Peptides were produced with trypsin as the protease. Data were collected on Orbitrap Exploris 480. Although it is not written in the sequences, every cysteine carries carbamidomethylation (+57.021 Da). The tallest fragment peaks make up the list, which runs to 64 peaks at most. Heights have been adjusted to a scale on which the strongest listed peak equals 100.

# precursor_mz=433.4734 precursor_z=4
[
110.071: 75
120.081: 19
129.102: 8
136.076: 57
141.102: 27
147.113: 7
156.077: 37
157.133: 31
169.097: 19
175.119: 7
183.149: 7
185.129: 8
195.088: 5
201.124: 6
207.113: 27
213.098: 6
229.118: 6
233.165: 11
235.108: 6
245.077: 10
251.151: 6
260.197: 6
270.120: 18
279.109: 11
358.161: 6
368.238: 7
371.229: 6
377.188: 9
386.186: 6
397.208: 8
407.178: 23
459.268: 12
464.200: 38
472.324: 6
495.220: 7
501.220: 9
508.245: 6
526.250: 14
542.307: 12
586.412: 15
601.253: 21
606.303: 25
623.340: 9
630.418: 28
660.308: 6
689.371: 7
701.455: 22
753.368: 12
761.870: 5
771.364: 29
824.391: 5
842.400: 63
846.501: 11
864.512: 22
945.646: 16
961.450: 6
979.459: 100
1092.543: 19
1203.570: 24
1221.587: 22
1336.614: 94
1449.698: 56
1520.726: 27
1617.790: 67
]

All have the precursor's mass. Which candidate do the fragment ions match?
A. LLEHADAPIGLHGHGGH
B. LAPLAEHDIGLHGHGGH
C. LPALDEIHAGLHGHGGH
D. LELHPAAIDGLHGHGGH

C, that is, LPALDEIHAGLHGHGGH.

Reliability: 99%
Identified fragments:
mz,ion
979.459,y10
1336.614,y13
110.071,imm(H)
1617.790,y16
842.400,y9
1449.698,y14
464.200,y5
156.077,y1
157.133,int(AL-CO)
771.364,y8
1520.726,y15
141.102,int(PA-CO)
1203.570,y12-H2O
407.178,y4
1221.587,y12
601.253,y6
169.097,int(PA)
1092.543,y11
270.120,y3
526.250,int(PALDE)
245.077,int(DE)
185.129,int(AL)
397.208,int(PALD)
495.220,int(DEIH)
183.149,a2
386.186,y8(2+)
229.118,int(LD)
358.161,int(LDE)
213.098,y2
201.124,int(LD-CO)
251.151,int(IH)
195.088,y2-H2O